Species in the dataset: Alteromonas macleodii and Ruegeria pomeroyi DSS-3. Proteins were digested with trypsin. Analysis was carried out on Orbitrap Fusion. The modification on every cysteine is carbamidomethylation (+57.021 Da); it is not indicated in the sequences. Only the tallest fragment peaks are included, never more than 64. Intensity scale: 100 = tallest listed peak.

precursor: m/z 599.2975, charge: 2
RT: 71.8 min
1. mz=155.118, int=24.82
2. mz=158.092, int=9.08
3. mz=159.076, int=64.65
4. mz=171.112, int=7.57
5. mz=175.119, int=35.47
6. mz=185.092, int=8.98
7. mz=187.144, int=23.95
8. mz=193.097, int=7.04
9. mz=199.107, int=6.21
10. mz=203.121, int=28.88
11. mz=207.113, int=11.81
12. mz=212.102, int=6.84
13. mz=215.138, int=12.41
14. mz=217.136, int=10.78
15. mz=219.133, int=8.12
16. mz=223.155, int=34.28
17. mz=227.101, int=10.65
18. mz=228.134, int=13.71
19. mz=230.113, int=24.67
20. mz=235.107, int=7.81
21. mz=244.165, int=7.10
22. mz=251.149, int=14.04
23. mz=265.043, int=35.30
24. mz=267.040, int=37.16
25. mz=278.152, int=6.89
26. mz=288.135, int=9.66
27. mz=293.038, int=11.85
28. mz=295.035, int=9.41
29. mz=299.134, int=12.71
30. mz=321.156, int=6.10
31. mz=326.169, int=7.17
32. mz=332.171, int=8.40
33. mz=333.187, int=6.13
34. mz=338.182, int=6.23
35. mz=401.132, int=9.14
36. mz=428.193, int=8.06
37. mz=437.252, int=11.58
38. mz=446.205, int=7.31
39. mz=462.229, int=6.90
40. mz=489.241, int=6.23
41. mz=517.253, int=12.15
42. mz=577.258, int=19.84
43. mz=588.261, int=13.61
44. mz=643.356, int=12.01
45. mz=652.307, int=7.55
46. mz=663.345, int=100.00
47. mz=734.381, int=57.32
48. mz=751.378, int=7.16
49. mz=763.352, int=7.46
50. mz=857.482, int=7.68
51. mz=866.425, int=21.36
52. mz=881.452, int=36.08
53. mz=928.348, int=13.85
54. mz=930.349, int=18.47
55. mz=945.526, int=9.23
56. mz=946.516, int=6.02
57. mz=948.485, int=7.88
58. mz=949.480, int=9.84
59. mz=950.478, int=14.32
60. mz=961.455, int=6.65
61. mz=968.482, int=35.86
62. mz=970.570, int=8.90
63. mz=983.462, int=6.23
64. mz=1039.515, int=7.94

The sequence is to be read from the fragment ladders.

A precursor at m/z 599.2975 with charge 2+ means a neutral mass of 1196.580 Da.

y series | from C-terminus | start H2O + H+ (19.018):
y1 175.119: +156.101 = R
y2 338.182: +163.063 = Y
y3 437.252: +99.070 = V
y5 663.345: +226.093 = tentatively E + P, order unknown
y6 734.381: +71.036 = A
y7 881.452: +147.071 = F
y8 968.482: +87.030 = S
y9 1039.515: +71.033 = A
Remaining mass between the last y ion and MH+: 158.07 = tentatively A + S, or G + T, order unknown

b fragments, read from the N-terminus, starting with one proton (1.007):
b2 159.076: +158.069 = tentatively A + S, or G + T, order unknown
b3 230.113: +71.037 = A

Sequence with mass gaps: (158.069 Da)ASFA(226.093 Da)VYR.

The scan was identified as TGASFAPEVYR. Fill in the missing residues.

TG weighs 158.069, for the gap of 158.069.
PE weighs 226.095, for the gap of 226.093.
Whole peptide: calculated 1196.583 Da, measured 1196.580.

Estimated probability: 0.99
What each peak is: 158.092 -> y(1)-NH3; 159.076 -> b(2); 175.119 -> y(1); 199.107 -> int(PE-CO); 207.113 -> int(SF-CO); 212.102 -> b(3)-H2O; 227.101 -> int(PE); 230.113 -> b(3); 235.107 -> int(SF); 299.134 -> b(4)-H2O; 321.156 -> y(2)-NH3; 326.169 -> int(PEV); 338.182 -> y(2); 437.252 -> y(3); 446.205 -> b(5)-H2O; 663.345 -> y(5); 734.381 -> y(6); 881.452 -> y(7); 950.478 -> y(8)-H2O; 968.482 -> y(8); 1039.515 -> y(9)